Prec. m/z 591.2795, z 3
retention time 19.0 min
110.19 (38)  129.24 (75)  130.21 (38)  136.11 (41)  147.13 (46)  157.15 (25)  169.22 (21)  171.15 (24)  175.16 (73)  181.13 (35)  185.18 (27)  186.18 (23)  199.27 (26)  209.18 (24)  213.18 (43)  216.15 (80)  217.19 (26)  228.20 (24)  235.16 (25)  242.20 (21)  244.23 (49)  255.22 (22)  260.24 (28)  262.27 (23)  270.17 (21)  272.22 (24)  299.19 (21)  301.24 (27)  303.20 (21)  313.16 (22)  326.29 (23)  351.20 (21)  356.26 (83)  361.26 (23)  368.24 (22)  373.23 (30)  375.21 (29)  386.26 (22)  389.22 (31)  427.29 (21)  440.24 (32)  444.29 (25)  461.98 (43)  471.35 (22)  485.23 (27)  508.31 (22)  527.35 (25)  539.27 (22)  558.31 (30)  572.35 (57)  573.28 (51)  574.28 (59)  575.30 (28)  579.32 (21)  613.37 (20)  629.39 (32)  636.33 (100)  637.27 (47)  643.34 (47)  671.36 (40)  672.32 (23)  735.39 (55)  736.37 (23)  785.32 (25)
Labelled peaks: y1 = 147.13, y2 = 260.24, y3 = 361.26, y4 = 508.31, y5 = 579.32, y6 = 636.33, y7 = 735.39, y7^2+ = 368.24, b2 = 216.15, b3 = 303.20, y2-H2O = 242.20, b4-H2O = 386.26, b7-H2O = 613.37, y9^2+ or b5-H2O = 485.23, y6 M+1 = 637.27, y7 M+1 = 736.37
Putative peptide: SQSTVGAGDSM(ox)VGAM(ox)TLK - almost certain
Modified residues: oxidation on M11 and oxidation on M15
Cleavages seen: 9 of 17
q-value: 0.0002
From protein: ATP-dependent 6-phosphofructokinase isozyme 2 (pfkB, P06999)
Position in protein: 248-265
Species: Escherichia coli
Stretches of unproven order: S1-Q2, T4-M11

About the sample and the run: Source organism: Escherichia coli. Sample conditions: material: cell pellet; medium: Mueller-Hinton II broth; time: overnight culture. The digestion used trypsin. MS/MS on Orbitrap Fusion Lumos, fragmentation by HCD. Fragments were measured at unit resolution, so match them within 0.5 m/z.